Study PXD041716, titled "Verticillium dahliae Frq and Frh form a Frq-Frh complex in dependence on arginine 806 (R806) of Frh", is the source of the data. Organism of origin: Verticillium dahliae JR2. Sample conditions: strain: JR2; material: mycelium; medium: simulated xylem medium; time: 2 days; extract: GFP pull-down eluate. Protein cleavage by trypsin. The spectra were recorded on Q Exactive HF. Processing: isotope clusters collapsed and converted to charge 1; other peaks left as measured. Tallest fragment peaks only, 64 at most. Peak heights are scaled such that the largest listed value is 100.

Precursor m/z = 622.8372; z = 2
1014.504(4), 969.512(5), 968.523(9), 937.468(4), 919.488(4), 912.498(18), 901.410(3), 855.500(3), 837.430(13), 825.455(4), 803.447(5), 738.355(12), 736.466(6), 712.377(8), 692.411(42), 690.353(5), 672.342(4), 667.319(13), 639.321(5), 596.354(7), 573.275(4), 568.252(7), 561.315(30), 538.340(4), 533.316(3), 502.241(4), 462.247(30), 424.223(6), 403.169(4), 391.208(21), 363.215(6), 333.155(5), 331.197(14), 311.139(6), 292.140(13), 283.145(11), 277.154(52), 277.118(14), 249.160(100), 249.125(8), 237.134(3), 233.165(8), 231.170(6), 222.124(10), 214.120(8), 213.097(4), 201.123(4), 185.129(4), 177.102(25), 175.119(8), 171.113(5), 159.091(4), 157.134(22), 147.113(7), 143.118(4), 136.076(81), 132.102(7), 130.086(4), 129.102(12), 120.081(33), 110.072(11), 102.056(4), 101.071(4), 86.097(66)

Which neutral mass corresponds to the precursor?
1243.660 Da; that is (m/z − 1.00728) times 2.

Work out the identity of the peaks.
132.102 y1
231.170 y2
538.340 y5
692.411 y7
968.523 y9
277.154 b2
424.223 b3
1014.504 b9
803.447 y8-H2O
249.160 a2
143.118 int VA-CO
171.113 int VA
237.134 int HV
249.125 int FE-CO
277.118 int FE
283.145 int YF-CO
292.140 int PGH
311.139 int YF
391.208 int PGHV
462.247 int PGHVA
561.315 int PGHVAV
86.097 immonium L/I
102.056 immonium E
110.072 immonium H
120.081 immonium F
136.076 immonium Y

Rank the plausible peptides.
* IYFEPGHVAVL | 0.99

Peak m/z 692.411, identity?
The signal at m/z 692.411 is annotated y7: the last 7 residues (PGHVAVL), charge 1+.

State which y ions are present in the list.
y1, y2, y5, y7 and y9.